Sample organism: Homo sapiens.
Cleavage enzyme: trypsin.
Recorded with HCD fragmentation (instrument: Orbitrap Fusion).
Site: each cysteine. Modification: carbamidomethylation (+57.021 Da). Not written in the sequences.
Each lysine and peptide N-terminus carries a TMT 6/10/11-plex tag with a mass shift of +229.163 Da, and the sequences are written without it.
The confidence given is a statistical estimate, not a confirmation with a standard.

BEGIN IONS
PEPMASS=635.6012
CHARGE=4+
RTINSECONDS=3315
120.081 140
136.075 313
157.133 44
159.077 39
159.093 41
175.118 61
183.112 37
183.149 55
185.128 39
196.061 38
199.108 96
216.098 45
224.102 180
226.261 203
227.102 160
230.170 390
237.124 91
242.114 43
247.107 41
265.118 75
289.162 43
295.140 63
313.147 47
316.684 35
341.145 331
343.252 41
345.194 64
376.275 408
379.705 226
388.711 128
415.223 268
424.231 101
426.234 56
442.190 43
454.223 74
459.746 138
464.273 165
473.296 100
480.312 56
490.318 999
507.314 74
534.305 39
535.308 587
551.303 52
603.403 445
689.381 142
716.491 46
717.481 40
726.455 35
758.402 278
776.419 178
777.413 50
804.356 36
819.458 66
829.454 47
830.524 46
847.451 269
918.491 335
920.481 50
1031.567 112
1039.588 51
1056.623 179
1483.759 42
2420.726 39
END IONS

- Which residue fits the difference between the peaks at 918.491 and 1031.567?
  The separation is 113.076, consistent with leucine or isoleucine (L/I) at residue mass 113.084.

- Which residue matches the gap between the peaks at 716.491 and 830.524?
  Subtraction gives 114.033, which matches the residue mass of asparagine (N) (114.043).

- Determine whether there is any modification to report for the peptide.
  No.

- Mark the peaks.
    120.081 imm(F)
  136.075 imm(Y)
  157.133 int. AL-CO
  159.077 int. SA
  185.128 int. AL
  199.108 int. TP
  216.098 int. GSA
  224.102 int. PGS-H2O
  227.102 int. PE
  230.170 whole tag
  237.124 int. TY-CO
  242.114 int. PGS
  247.107 int. TY-H2O
  265.118 int. TY
  341.145 int. PEN
  376.275 y1
  442.190 int. TPEN
  464.273 b2
  473.296 y2-NH3
  490.318 y2
  507.314 a3
  535.308 b3
  603.403 y3
  689.381 b5
  716.491 y4
  758.402 b6-H2O
  776.419 b6
  819.458 a7
  830.524 y5
  847.451 b7
  918.491 b8
  1031.567 b9
  1039.588 y7-NH3
  1056.623 y7
  1483.759 b13

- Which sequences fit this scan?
    SFAPGSAALSTYTPENLLNK (0.99)

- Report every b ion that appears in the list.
  b2, b3, b5, b6, b7, b8, b9 and b13.

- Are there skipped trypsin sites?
  Missed cleavages: none.